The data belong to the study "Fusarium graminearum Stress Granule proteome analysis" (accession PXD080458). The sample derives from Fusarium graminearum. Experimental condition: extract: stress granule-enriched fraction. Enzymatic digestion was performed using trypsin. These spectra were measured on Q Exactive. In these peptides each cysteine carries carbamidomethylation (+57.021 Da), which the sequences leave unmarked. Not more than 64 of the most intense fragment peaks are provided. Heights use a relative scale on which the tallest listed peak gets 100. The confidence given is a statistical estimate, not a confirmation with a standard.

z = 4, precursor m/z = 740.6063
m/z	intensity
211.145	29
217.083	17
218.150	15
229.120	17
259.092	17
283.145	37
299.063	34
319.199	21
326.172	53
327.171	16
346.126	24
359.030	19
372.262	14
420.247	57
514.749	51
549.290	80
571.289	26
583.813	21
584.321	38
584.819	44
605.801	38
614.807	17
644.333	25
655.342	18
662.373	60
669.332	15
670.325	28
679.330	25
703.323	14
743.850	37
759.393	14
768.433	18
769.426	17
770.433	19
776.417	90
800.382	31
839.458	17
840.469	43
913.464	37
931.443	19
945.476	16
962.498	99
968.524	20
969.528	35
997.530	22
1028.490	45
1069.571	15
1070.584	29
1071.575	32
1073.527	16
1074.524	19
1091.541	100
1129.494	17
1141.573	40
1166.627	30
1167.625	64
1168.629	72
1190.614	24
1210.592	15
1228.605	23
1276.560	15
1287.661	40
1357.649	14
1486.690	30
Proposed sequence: GEPLFSSHMIDLSEEPVEWNIETTAK
Posterior probability: 90%
Modified residues: none
Molecular formula: C131H199N31O45S
Calculated mass: 2958.3957 Da
Error: +0.1 ppm
Share of listed intensity explained: 37%
Bond coverage: 10 of 25
Order not shown by the fragments: G1-E15, A25-K26
What each peak is:
  1091.54 y9
  962.50 y8
  776.42 y7
  549.29 y5
  662.37 y6
  420.25 y4
  326.17 int EPV
  1287.66 y11
  644.33 y11^2+
  1190.61 y10
  346.13 int SEE
  319.20 y3
  1074.52 y9-NH3
  1073.53 y9-H2O
  945.48 y8-NH3
  218.15 y2
  759.39 y7-NH3